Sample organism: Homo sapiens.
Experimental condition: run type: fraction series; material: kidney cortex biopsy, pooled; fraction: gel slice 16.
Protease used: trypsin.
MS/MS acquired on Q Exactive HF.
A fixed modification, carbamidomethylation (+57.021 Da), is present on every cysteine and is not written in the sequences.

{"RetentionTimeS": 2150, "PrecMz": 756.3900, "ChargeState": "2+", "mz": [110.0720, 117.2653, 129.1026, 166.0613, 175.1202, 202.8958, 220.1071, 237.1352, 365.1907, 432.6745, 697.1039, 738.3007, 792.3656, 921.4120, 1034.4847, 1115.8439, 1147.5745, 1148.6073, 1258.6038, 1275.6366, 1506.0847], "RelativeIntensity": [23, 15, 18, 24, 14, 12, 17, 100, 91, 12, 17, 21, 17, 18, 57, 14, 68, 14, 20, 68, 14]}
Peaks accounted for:
  110.07 imm(H)
  175.12 y1
  237.14 b2
  365.19 b3
  792.37 y7
  921.41 y8
  1034.48 y9
  1147.57 y10
  1258.60 y11-NH3
  1275.64 y11
Best match: VHQILEGSNEVMR
Match confidence: fairly confident, 90%
PTMs: none
Calculated monoisotopic mass: 1510.7562 Da
Mass error: +6.1 ppm
Matched intensity: 73%
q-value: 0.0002
From protein: Isobutyryl-CoA dehydrogenase, mitochondrial (ACAD8, Q9UKU7)
Residues: 393-405
Observed mass: 1510.765 Da
Order taken from the database: V1-H2, G7-M12